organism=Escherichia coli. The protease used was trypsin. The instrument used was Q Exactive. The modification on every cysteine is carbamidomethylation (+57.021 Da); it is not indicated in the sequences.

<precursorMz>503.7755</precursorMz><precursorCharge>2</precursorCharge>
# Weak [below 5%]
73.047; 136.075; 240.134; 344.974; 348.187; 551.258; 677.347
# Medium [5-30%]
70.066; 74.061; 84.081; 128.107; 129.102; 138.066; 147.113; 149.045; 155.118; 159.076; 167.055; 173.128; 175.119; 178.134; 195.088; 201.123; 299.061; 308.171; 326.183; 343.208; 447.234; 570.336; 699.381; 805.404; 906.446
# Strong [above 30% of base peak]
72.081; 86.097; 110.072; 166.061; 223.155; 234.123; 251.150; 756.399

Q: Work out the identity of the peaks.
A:
* 175.119 = y1 +R
* 343.208 = y3 +PA
* 570.336 = y5 +NI
* 699.381 = y6 +E
* 756.399 = y7 +G
* 447.234 = y8 2+ +H
* 251.150 = b2 +LH
* 308.171 = b3 +G
* 551.258 = b5 +EN
* 326.183 = y3-NH3
* 223.155 = a2
* 195.088 = internal-HG
* 70.066 = P immonium
* 86.097 = L/I immonium
* 110.072 = H immonium

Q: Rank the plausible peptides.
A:
- LHGENIPAR (99%)
Likely co-fragmented peptide: VTGATDLSNK (2+, m/z 503.26): y1 147.113, b2 201.123, y3 348.187, y6 677.347, y8 805.404, y9 906.446